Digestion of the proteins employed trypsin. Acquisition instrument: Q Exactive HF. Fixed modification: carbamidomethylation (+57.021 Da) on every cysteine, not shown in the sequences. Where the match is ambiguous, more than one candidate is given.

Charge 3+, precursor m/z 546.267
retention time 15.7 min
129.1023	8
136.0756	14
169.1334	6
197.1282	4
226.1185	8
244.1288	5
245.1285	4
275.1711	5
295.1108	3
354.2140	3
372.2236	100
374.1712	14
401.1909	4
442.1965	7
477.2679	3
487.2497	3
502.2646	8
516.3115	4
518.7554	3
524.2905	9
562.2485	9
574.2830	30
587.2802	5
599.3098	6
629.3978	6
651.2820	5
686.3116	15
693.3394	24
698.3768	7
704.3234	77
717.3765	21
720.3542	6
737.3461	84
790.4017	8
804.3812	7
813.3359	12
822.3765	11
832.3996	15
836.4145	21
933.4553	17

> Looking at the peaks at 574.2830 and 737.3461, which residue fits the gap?
Difference 163.0631, in line with tyrosine (Y) (residue mass 163.0633).

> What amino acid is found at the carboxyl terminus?
K, lysine.

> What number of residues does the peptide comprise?
Its length is 15 residues.

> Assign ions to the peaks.
y1-H2O at 129.1023, immonium Y at 136.0756, internal PV-CO at 169.1334, internal PV at 197.1282, internal PGA at 226.1185, y5^2+ at 244.1288, internal PF at 245.1285, y3 at 275.1711, y4-H2O at 354.2140, y4 at 372.2236, internal PFE at 374.1712, b7^2+ at 401.1909, y5 at 487.2497, internal KPFE at 502.2646, internal PVYSD at 562.2485, y6 at 574.2830, b6-H2O at 686.3116, b6 at 704.3234, y7 at 737.3461, y8 at 836.4145

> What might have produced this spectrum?
SDKPFEPVYSDPGAK, almost certain, 99%

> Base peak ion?
m/z 372.2236: y4, the last 4 residues (PGAK), charge 1+.

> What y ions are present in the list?
y3, y4, y5, y6, y7 and y8.

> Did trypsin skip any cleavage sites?
None present.

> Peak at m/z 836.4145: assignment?
m/z 836.4145: y8, the last 8 residues (VYSDPGAK), charge 1+.